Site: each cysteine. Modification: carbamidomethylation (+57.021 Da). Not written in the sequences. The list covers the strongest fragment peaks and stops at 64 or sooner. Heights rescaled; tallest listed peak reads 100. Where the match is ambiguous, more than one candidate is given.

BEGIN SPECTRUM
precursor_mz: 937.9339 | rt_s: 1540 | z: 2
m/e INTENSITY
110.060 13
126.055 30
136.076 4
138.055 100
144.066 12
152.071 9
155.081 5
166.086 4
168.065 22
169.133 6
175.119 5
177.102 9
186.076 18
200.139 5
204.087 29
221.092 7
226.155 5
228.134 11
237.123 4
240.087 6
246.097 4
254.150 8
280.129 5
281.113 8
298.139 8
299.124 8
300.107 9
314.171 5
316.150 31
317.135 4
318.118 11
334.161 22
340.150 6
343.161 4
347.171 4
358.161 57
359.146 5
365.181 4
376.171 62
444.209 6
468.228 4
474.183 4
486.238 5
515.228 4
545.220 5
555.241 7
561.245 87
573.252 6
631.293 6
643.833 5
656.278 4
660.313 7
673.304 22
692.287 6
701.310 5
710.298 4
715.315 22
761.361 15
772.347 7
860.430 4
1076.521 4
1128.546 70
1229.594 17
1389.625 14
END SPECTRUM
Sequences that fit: {"TMGPVCTPGNVTVPCER": "firm"}
Modifications: only the fixed ones; Theoretical neutral mass: 1873.8485 Da; Precursor error: +2.5 ppm; Bonds covered: 8 of 16; Termini: one end was not made by the enzyme; Order not shown by the fragments: T1-V5, P8-N10, P14-E16
Identified fragments:
y1	175.119
y4	561.245
y5	660.313
y6	761.361
y7	860.430
y10	1128.546
y11	1229.594
y12	1389.625
b5	486.238
b5-H2O	468.228
internal GPV	254.150

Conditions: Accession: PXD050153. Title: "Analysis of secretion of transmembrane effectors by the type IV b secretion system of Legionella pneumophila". The biological material was derived from Legionella pneumophila. The protease here was trypsin. Fragmentation was carried out by HCD, with Q Exactive as the instrument.